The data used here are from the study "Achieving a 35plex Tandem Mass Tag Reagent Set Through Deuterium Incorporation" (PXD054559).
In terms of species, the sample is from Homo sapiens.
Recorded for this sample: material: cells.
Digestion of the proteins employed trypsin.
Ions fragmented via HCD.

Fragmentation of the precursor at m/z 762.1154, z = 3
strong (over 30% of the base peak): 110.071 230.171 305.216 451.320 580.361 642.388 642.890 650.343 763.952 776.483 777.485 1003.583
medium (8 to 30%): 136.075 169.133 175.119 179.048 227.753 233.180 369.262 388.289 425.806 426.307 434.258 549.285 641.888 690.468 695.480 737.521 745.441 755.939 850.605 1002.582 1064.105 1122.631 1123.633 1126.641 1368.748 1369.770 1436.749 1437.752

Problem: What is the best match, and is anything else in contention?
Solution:
#1 [TMTpro]-K[TMTpro]IPGYDPEPVEK[TMTpro]	confident, 99%

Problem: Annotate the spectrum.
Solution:
136.075,Y immonium
305.216,intact tag
369.262,b1++
425.806,b2++
451.320,y1+
580.361,y2+
641.888,b6++
737.521,b1+
776.483,y4+
850.605,b2+
1002.582,y6+

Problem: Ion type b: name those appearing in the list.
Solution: b1, b2 and b6.